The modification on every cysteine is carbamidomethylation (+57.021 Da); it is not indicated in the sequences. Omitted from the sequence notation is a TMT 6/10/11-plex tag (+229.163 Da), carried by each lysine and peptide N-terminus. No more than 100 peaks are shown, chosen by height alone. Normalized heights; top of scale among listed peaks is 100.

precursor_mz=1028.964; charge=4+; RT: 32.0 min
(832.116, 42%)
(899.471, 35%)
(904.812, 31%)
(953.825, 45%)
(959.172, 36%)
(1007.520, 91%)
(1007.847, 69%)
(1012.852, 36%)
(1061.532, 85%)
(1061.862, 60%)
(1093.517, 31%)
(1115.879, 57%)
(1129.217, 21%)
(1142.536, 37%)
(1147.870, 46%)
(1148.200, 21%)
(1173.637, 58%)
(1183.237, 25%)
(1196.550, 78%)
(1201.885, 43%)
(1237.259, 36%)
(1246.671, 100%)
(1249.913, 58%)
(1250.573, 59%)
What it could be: none found
Observed mass: 4111.827 Da

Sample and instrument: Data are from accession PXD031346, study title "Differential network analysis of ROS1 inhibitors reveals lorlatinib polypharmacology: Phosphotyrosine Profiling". Sample organism: Homo sapiens. Digestion: trypsin. MS used: Q Exactive.